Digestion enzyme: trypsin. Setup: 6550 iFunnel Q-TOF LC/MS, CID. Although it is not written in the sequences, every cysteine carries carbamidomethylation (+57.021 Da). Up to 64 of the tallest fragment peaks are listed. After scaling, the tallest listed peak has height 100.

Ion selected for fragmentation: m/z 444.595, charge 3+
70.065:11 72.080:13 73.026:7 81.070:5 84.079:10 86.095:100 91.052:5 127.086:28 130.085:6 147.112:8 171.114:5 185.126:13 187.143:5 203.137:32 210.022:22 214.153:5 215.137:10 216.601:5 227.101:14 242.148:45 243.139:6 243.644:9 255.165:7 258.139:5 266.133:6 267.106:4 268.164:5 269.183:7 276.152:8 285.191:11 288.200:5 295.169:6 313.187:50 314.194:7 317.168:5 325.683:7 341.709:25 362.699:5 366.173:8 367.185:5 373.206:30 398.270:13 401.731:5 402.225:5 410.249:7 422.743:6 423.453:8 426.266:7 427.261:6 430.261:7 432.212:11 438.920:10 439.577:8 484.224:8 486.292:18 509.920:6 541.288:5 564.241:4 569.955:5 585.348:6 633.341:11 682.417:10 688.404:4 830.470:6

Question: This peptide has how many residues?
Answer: 11 residues long.

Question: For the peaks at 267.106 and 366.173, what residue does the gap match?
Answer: A residue mass of 99.068, that of valine (V), matches the observed gap of 99.067.

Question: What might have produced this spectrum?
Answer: EHVIK[Carbamyl]PVIPEK (probable)

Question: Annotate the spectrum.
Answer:
- 86.095: imm L/I
- 373.206: y(3)
- 341.709: y(6)²⁺
- 486.292: y(4)
- 72.080: imm V
- 70.065: imm P
- 633.341: b(5)-NH3
- 682.417: y(6)
- 438.920: p-NH3³⁺
- 84.079: imm K-NH3
- 366.173: b(3)
- 147.112: y(1)
- 276.152: y(2)
- 325.683: b(5)²⁺
- 427.261: y(7)²⁺
- 130.085: y(1)-NH3
- 317.168: b(5)-NH3²⁺
- 267.106: b(2)

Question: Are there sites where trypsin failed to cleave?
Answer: Count: 0.

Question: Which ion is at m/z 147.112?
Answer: m/z 147.112: y(1), the last residue (K), charge 1+.

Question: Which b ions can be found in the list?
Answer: b2, b3 and b5.

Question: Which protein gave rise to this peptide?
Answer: S-adenosylmethionine synthase (L484_013867, W9QYE6, Morus notabilis), residues 212 to 222; the same sequence is also encoded elsewhere (other genes: 2).